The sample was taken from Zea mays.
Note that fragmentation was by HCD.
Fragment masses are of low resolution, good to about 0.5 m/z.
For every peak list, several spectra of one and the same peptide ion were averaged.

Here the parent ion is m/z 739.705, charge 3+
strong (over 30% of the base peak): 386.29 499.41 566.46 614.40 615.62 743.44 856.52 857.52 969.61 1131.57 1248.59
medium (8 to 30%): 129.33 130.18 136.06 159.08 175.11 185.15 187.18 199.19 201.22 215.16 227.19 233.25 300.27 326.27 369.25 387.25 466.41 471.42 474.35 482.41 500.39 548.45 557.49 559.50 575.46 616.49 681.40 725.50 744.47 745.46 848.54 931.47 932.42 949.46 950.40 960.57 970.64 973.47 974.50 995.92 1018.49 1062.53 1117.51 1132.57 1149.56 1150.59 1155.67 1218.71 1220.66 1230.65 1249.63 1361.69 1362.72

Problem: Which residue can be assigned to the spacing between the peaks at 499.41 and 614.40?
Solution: The peaks are 114.99 apart, matching aspartate (D) with residue mass 115.03.

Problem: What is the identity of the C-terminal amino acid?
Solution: Arginine, written R.

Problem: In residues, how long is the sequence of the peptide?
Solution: Number of residues: 21.

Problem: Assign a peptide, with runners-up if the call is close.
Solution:
#1 SASDDRDTTISVLLEDIPGGR | near certain

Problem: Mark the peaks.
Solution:
  159.08 b2
  175.11 y1
  215.16 y2-NH3
  369.25 y4-NH3
  386.29 y4
  387.25 y4 isotope
  499.41 y5
  500.39 y5 isotope
  566.46 b11-H2O++
  575.46 b11++
  614.40 y6
  681.40 b13++
  743.44 y7
  744.47 y7 isotope
  848.54 b8
  856.52 y8
  857.52 y8 isotope
  931.47 b9-H2O
  949.46 b9
  950.40 b9 isotope
  969.61 y9
  970.64 y9 isotope
  1062.53 b10
  1131.57 b11-H2O
  1132.57 b11-H2O isotope
  1149.56 b11
  1150.59 b11 isotope
  1155.67 y11
  1230.65 b12-H2O
  1248.59 b12
  1249.63 b12 isotope
  1361.69 b13
  1362.72 b13 isotope

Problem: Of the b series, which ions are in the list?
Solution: b2, b8, b9, b10, b11, b12 and b13.

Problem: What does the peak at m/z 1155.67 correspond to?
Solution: m/z 1155.67 is identified as y11, representing the last 11 residues (SVLLEDIPGGR), charge 1+.

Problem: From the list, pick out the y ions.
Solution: y1, y4, y5, y6, y7, y8, y9 and y11.